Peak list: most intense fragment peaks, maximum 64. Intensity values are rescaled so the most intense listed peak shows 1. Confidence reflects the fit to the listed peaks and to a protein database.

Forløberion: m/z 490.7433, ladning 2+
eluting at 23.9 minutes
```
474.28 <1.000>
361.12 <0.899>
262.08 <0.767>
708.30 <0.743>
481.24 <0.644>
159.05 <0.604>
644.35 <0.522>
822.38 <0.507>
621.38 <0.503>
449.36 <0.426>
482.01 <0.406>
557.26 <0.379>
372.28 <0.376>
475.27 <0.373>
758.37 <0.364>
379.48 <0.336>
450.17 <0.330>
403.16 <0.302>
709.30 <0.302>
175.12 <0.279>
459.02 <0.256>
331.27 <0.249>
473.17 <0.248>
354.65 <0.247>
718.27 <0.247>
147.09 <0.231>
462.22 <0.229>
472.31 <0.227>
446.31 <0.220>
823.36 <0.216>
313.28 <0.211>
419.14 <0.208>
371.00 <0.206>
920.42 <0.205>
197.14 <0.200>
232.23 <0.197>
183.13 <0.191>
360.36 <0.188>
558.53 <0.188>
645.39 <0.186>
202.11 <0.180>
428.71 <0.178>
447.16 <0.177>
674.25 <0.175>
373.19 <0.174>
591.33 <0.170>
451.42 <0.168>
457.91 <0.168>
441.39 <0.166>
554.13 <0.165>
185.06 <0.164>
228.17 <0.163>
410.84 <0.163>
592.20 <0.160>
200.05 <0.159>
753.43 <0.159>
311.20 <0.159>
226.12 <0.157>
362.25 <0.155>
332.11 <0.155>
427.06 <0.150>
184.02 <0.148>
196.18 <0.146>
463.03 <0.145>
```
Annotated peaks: 159.05 (b2) | 175.12 (y1) | 262.08 (y2) | 311.20 (y5^2) | 354.65 (y6^2) | 361.12 (y3) | 362.25 (y3 iso1) | 474.28 (y4) | 475.27 (y4 iso1) | 621.38 (y5) | 708.30 (y6) | 709.30 (y6 iso1) | 822.38 (y7) | 823.36 (y7 iso1)
Rank 1: ASNSM(ox)IVSR (prob. 99%)
Molecular formula: C38H69N13O15S
Calculated mass: 979.4757 Da
Share of listed intensity explained: 37%
Bond coverage: 7 of 8
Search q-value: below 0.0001
From protein: Large ribosomal subunit protein uL2 (rplB, D6GQ69)
Species: Filifactor alocis
Measured neutral mass: 979.472 Da

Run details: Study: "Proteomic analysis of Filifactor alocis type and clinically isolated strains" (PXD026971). Species sampled: Filifactor alocis. Proteins were cut into peptides with trypsin. Fragmentation by HCD; spectra measured on Orbitrap Fusion. Fragments were measured at unit resolution, so match them within 0.5 m/z.